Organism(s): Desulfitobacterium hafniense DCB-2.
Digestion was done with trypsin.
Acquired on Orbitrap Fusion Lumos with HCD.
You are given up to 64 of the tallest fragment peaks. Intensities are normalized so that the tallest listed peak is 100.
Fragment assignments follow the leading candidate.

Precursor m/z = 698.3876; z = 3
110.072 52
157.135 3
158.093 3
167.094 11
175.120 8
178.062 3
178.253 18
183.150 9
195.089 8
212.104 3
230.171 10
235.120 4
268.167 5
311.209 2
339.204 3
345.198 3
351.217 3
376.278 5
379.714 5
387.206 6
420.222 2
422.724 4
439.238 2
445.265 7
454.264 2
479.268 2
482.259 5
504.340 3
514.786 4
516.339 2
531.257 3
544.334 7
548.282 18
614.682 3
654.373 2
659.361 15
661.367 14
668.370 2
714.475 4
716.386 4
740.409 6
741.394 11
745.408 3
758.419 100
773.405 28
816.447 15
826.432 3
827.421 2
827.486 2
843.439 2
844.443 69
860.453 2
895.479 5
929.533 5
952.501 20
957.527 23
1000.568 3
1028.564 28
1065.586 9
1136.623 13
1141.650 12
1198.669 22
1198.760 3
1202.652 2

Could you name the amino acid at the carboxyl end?
That is arginine (R).

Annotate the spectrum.
y1 +R (175.120), y4 +SGT (420.222), y6 +GA (548.282), y7 +I (661.367), y8 +P (758.419), y8^2+ (379.714), y9 +H (895.479), y10 +G (952.501), y11 +L (1065.586), y12 +A (1136.623), b2 +[TMT6plex]-TN (445.265), b3 +V (544.334), b4 +N[Deamidated] (659.361), b5 +G (716.386), b6 +G (773.405), b7 +A (844.443), b8 +I (957.527), b9 +A (1028.564), b10 +L (1141.650), b11 +G (1198.669), b12^2+ +H (668.370), y1-NH3 (158.093), y6-NH3 (531.257), y8-H2O (740.409), y8-NH3 (741.394), y9-H2O^2+ (439.238), b7-H2O (826.432), b7-NH3 (827.421), a3 (516.339), a6 (745.408), a7 (816.447), a8 (929.533), a9 (1000.568), GH-CO internal (167.094), GH internal (195.089), HP internal (235.120), PIG internal (268.167), PIGA internal (339.204), imm(H) (110.072), intact tag (230.171)

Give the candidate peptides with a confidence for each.
[TMT6plex]-TNVN[Deamidated]GGAIALGHPIGASGTR, very strong, 99%

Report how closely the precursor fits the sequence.
Referenced to the computed m/z of 698.3815, the error is +8.7 ppm.

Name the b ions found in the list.
b2, b3, b4, b5, b6, b7, b8, b9, b10, b11 and b12.

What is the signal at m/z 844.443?
Peak m/z 844.443 -> b7: the first 7 residues (TNVNGGA), charge 1+.